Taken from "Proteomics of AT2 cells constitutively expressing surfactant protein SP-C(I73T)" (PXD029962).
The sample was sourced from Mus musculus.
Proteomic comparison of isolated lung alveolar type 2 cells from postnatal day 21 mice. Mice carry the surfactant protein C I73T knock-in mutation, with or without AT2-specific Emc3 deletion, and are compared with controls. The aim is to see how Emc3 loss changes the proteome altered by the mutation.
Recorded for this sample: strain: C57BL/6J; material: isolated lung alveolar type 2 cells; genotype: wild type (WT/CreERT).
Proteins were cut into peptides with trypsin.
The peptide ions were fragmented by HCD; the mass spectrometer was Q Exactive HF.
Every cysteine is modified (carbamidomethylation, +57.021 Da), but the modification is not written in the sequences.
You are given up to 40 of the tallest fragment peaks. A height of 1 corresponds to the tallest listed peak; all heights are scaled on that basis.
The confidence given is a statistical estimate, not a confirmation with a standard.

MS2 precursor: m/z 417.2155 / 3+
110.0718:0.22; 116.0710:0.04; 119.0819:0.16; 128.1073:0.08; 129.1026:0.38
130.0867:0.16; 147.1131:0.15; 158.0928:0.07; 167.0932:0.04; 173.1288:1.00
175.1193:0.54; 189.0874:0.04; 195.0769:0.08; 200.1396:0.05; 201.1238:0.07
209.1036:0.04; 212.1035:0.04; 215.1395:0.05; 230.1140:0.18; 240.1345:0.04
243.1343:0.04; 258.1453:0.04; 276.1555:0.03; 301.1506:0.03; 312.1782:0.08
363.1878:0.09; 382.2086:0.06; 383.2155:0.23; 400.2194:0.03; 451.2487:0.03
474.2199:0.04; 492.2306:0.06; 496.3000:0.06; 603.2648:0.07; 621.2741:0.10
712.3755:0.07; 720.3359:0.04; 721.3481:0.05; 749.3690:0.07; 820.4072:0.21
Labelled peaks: 129.1026: y1-H2O, 130.0867: y1-NH3, 147.1131: y1, 173.1288: a2, 200.1396: internal AK, 201.1238: b2, 212.1035: internal TQ-H2O, 215.1395: internal LT, 230.1140: internal TQ, 258.1453: y2-H2O, 276.1555: y2, 301.1506: internal TQA, 363.1878: y3, 474.2199: y4-H2O, 492.2306: y4, 603.2648: y5-H2O, 621.2741: y5, 749.3690: y6, 820.4072: y7
Interpretation: SLTQAKEESEK (0.99)
Chemical formula: C51H88N14O22 | Theoretical neutral mass: 1248.6198 Da | Error: +3.9 ppm | Intensity explained: 58% | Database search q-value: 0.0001 | Source protein: Ribosome-binding protein 1 (Rrbp1, Q99PL5) | Protein positions: 1244-1254 | Neutral mass: 1248.625 Da